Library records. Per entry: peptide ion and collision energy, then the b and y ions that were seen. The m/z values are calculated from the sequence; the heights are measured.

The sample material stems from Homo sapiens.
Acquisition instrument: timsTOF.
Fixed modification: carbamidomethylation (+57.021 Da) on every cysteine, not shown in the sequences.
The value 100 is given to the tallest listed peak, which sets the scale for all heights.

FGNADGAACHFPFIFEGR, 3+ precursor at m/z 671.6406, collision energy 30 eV
319.1401 33 b3
390.1772 56 b4
433.2320 46 y7++
501.1983 33 b10++
505.2041 59 b5
508.2514 40 y4
574.7325 58 b11++
575.2957 65 y9++
621.3355 32 y5
655.3110 66 y10++
690.8295 41 y11++
704.2998 29 b8
726.3481 15 y12++
753.3351 39 b14++
754.8588 29 y13++
768.4039 28 y6
812.3723 100 y14++
847.8908 52 y15++
865.4567 35 y7
904.9123 48 y16++
933.4230 47 y17++
1001.3894 21 b10
1012.5251 35 y8
1149.5840 44 y9
1309.6146 27 y10

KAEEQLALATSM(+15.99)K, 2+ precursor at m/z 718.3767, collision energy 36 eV
294.1482 64 y2
381.1802 29 y3
458.2245 35 b4
482.2279 43 y4
553.2650 46 y5
586.2831 56 b5
666.3491 40 y6
737.3862 58 y7
770.4043 44 b7
850.4703 100 y8
883.4883 33 b8
954.5255 73 b9
978.5289 29 y9
1055.5731 52 b10
1107.5714 46 y10
1142.6052 33 b11
1236.6140 40 y11
1307.6511 22 y12

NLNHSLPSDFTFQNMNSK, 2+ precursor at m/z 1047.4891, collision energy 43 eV
479.2282 71 y4
479.2361 66 b4
566.2681 58 b5
593.2712 81 y5
679.3522 100 b6
978.4639 42 b9
1116.5143 49 y9
1231.5413 53 y10
1373.6484 36 b12
1415.6260 49 y12
1528.7101 30 y13

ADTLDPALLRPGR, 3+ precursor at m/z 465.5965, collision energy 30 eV
288.1190 5 b3
329.1932 20 y3
356.2348 13 y6++
391.7534 9 y7++
401.2031 7 b4
440.2798 100 y8++
485.2943 4 y4
497.7932 18 y9++
516.2300 6 b5
554.3353 15 y10++
598.3784 6 y5
604.8591 7 y11++
662.3726 11 y12++
711.4624 5 y6
782.4995 2 y7
879.5523 4 y8
994.5792 5 y9

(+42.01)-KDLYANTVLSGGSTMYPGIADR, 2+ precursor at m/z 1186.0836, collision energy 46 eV
361.1830 30 y3
628.3413 100 y6
791.4046 43 y7
922.4451 33 y8
1023.4928 26 y9
1580.7625 42 b15

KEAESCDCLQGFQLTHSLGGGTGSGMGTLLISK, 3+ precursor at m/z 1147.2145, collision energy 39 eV
545.2566 52 b5
820.3141 40 b7
836.9380 100 y18++
887.4618 35 y19++
980.3448 88 b8
1006.5601 52 y10
1052.9750 82 b18++
1063.5817 71 y11
1109.9965 78 b20++
1425.5773 69 b12
1491.7096 58 y29++
1603.7494 93 b31++
1647.2654 30 b32++

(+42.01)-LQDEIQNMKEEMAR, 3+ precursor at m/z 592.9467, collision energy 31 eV
246.1561 3 y2
284.1605 7 b2
318.1445 8 y5++
377.1966 8 y3
399.1874 11 b3
447.7122 11 y7++
504.7337 11 y8++
506.2391 7 y4
528.2300 16 b4
568.7630 24 y9++
625.3050 20 y10++
635.2817 24 y5
636.3005 5 b10++
641.3141 8 b5
689.8263 12 y11++
747.3398 100 y12++
763.3767 20 y6
769.3727 4 b6
801.8605 8 b13++
811.3691 20 y13++
883.4156 7 b7
894.4172 11 y7
1008.4601 17 y8
1014.4561 4 b8
1136.5187 11 y9
1249.6028 8 y10
1378.6454 6 y11

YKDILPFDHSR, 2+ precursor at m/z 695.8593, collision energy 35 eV
292.1656 100 b2
399.2099 20 y3
407.1925 46 b3
520.2766 74 b4
633.3607 47 b5
730.4134 35 b6
758.3580 60 y6
871.4421 72 y7
984.5261 23 y8
992.5088 20 b8
1099.5531 39 y9
1129.5676 36 b9

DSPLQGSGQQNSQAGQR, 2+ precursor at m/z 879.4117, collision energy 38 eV
300.1190 41 b3
360.1990 100 y3
413.2031 55 b4
431.2361 13 y4
541.2617 12 b5
559.2947 31 y5
598.2831 20 b6
646.3267 33 y6
685.3151 49 b7
742.3366 32 b8
760.3696 50 y7
870.3952 27 b9
888.4282 55 y8
998.4537 23 b10
1016.4868 18 y9
1073.5083 59 y10
1112.4967 39 b11
1160.5403 17 y11
1217.5618 30 y12
1327.5873 27 b13
1345.6204 23 y13
1398.6244 27 b14
1455.6459 24 b15

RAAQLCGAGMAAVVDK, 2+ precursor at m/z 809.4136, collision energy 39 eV
262.1397 89 y2
361.2082 74 y3
460.2766 31 y4
531.3137 67 y5
540.3253 62 b5
602.3508 24 y6
700.3559 100 b6
757.3774 44 b7
790.4128 45 y8
828.4145 60 b8
861.4499 53 y9
885.4360 52 b9
1016.4764 63 b10
1087.5135 38 b11
1158.5507 33 b12
1356.6875 29 b14

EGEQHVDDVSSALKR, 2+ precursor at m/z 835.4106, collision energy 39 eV
487.3351 46 y4
581.2314 100 b5
661.3992 78 y6
680.2998 60 b6
760.4676 60 y7
910.3537 39 b8
990.5214 50 y9
1089.5898 57 y10
1226.6488 50 y11

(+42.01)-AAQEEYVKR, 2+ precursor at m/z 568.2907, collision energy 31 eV
303.2139 94 y2
313.1506 53 b3
402.2823 63 y3
442.1932 84 b4
565.3456 100 y4
571.2358 65 b5
694.3882 53 y5
734.2991 20 b6
823.4308 86 y6
833.3676 26 b7
951.4894 76 y7
961.4625 56 b8
1022.5266 26 y8

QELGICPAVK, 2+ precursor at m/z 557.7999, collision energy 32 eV
258.1085 28 b2
317.2183 25 y3
371.1925 33 b3
414.2711 28 y4
428.2140 12 b4
541.2980 27 b5
574.3018 54 y5
687.3858 25 y6
744.4073 100 y7
798.3815 34 b7
857.4913 34 y8
968.4870 18 b9
986.5339 23 y9